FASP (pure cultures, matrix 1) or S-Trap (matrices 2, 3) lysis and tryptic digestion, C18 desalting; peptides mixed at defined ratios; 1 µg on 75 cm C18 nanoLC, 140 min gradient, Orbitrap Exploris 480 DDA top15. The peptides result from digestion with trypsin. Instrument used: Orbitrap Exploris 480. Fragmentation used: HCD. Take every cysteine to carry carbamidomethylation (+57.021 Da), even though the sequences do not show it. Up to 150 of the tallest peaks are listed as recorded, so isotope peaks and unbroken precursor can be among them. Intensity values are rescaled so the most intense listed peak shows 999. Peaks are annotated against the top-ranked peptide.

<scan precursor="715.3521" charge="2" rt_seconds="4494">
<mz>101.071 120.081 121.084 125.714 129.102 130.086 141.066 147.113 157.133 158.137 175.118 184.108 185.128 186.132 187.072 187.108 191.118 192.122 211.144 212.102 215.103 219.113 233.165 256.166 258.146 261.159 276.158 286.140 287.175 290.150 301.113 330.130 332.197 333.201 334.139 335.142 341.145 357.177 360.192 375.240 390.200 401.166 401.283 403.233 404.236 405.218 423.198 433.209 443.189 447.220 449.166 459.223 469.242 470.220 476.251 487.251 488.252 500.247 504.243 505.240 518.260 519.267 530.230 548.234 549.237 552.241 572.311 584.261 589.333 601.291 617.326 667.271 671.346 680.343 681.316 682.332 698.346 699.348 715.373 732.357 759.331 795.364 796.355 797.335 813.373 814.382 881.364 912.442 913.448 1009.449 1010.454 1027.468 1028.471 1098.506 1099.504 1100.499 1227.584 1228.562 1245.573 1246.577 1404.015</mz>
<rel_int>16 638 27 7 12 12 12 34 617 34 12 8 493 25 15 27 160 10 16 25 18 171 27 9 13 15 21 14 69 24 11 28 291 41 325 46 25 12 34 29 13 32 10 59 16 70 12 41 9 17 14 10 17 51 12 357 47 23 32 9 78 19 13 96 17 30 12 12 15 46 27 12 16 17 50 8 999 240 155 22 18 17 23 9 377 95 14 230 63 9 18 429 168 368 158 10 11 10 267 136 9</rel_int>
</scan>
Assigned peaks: 147.113 y1 +K, 276.158 y2 +E, 390.200 y3 +N, 487.251 y4 +P, 601.291 y5 +N, 698.346 y6 +P, 813.373 y7 +D, 912.442 y8 +V, 1027.468 y9 +D, 1098.506 y10 +A, 1245.573 y11 +F, 185.128 b2 +AI, 332.197 b3 +F, 403.233 b4 +A, 518.260 b5 +D, 617.326 b6 +V, 732.357 b7 +D, 129.102 y1-H2O, 130.086 y1-NH3, 258.146 y2-H2O, 469.242 y4-H2O, 470.220 y4-NH3, 584.261 y5-NH3, 681.316 y6-NH3, 795.364 y7-H2O, 1009.449 y9-H2O, 500.247 b5-H2O, 157.133 a2, 375.240 a4, 589.333 a6, 184.108 int PN-CO, 187.072 int AD, 187.108 int DV-CO, 191.118 int FA-CO, 212.102 int PN, 215.103 int DV, 219.113 int FA, 233.165 int IF-CO, 261.159 int IF, 286.140 int ADV, 330.130 int DVD, 334.139 int FAD, 341.145 int PNE, 401.166 int ADVD, 423.198 int PNPN, 433.209 int FADV, 447.220 int IFAD, 552.241 int PNPNE, 120.081 imm F, 121.084 imm F isotope, 158.137 a2 isotope, 186.132 b2 isotope, 192.122 int FA-CO isotope, 333.201 b3 isotope, 335.142 int FAD isotope, 404.236 b4 isotope, 488.252 y4 isotope, 519.267 b5 isotope, 699.348 y6 isotope, 814.382 y7 isotope, 913.448 y8 isotope, 1028.471 y9 isotope, 1099.504 y10 isotope, 1100.499 y10 2nd isotope, 1246.577 y11 isotope
Peptide candidates:
* AIFADVDPNPNEK (high)
Molecular formula: C63H96N16O22 | Theoretical neutral mass: 1428.6885 Da | Mass error: +0.8 ppm | Share of listed intensity explained: 90% | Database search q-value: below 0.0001 | Measured neutral mass: 1428.690 Da | Residues whose order the peaks leave open: A1-I2